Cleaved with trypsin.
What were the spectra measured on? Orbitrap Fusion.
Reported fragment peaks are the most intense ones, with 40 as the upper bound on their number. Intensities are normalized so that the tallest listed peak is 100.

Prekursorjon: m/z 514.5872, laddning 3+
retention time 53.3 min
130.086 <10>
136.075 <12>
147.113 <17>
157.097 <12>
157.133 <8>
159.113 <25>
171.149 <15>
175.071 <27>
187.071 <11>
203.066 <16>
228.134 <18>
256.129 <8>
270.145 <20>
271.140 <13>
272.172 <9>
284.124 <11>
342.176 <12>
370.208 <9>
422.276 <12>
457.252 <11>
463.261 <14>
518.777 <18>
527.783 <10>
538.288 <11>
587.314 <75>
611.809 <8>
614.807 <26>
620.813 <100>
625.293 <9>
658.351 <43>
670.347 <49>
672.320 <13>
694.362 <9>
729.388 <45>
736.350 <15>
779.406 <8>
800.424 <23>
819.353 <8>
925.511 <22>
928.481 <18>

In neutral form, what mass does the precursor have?
The value is 1540.740 Da, the product of (m/z − 1.00728) and 3.

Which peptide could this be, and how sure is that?
DSVGEEPYKDFKK - firm

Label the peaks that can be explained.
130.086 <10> y1-NH3
136.075 <12> imm Y
147.113 <17> y1
157.097 <12> internal-VG
157.133 <8> none
159.113 <25> none
171.149 <15> none
175.071 <27> a2
187.071 <11> internal-GE
203.066 <16> b2
228.134 <18> none
256.129 <8> none
270.145 <20> none
271.140 <13> none
272.172 <9> none
284.124 <11> b3-H2O
342.176 <12> none
370.208 <9> none
422.276 <12> y3
457.252 <11> none
463.261 <14> y7++
518.777 <18> y8-H2O++
527.783 <10> y8++
538.288 <11> none
587.314 <75> none
611.809 <8> y10-H2O++
614.807 <26> none
620.813 <100> y10++
625.293 <9> none
658.351 <43> none
670.347 <49> y11++
672.320 <13> none
694.362 <9> none
729.388 <45> none
736.350 <15> none
779.406 <8> internal-PYKDFK
800.424 <23> none
819.353 <8> none
925.511 <22> y7
928.481 <18> none

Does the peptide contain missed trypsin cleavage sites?
Yes: after K9 and K12 (2 in all).

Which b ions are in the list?
b2.